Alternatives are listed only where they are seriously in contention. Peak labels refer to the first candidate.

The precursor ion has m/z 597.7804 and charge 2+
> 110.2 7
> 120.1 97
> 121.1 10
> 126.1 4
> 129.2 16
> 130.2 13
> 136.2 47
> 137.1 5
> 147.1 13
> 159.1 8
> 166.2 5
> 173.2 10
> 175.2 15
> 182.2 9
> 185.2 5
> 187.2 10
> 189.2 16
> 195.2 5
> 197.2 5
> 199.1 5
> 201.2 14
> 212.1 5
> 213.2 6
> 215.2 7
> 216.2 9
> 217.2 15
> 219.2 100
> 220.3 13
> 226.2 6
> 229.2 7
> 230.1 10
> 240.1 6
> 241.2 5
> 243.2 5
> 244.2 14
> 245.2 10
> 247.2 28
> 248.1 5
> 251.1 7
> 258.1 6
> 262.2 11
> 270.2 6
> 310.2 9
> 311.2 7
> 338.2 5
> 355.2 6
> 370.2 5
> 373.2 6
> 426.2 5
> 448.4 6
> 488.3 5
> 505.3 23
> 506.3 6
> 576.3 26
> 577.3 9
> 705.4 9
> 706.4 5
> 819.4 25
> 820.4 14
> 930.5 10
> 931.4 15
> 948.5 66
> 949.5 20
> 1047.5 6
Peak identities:
m/z 175.2: y1
m/z 262.2: y2
m/z 448.4: y3
m/z 505.3: y4
m/z 576.3: y5
m/z 705.4: y6
m/z 819.4: y7
m/z 948.5: y8
m/z 1047.5: y9
m/z 247.2: b2
m/z 244.2: y2-H2O
m/z 488.3: y4-NH3
m/z 930.5: y8-H2O
m/z 931.4: y8-NH3
m/z 229.2: b2-H2O
m/z 219.2: a2
m/z 159.1: imm(W)
m/z 506.3: y4 iso1
m/z 577.3: y5 iso1
m/z 706.4: y6 iso1
m/z 820.4: y7 iso1
m/z 949.5: y8 iso1
Candidates, best first:
1. FVENEAGWSR - 99%
Modifications: none
Calculated monoisotopic mass: 1193.5465 Da
Taxon: Apis mellifera
Neutral mass: 1193.546 Da

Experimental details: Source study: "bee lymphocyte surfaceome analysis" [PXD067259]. The biological source of the sample is Apis mellifera. Cleavage enzyme: trypsin. Mass spectrometer Orbitrap Exploris 240, fragmentation HCD. Fragment tolerance: 0.5 m/z.